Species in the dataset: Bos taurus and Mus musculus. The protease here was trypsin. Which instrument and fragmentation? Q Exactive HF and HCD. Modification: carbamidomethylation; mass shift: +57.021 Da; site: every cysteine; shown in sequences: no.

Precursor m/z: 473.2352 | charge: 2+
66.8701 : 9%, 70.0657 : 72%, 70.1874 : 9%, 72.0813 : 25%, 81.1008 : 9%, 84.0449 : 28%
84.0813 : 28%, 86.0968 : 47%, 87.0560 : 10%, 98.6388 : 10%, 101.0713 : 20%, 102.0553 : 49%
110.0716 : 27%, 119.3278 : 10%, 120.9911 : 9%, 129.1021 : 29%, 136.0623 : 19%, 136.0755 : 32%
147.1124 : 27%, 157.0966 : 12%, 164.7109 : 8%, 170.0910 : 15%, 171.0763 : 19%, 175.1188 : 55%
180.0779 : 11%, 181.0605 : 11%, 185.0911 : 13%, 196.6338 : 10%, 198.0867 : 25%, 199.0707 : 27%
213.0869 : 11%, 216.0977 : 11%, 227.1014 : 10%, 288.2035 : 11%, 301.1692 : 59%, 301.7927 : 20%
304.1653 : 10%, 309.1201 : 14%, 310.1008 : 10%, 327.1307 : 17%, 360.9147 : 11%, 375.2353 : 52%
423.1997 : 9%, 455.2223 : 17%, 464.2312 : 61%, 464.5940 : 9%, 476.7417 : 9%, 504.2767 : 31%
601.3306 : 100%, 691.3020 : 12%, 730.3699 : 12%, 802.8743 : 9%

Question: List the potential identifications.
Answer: QSEPESIR
Match confidence: 99%

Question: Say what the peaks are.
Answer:
y1: 175.1188
y2: 288.2035
y3: 375.2353
y4: 504.2767
y5: 601.3306
y5(2+): 301.1692
y6: 730.3699
b2: 216.0977
b2-H2O: 198.0867
b2-NH3: 199.0707
b3-H2O: 327.1307
a1: 101.0713
prec-H2O(2+): 464.2312
internal-EP: 227.1014
P immonium: 70.0657
E-H2O immonium: 84.0449
L/I immonium: 86.0968
E immonium: 102.0553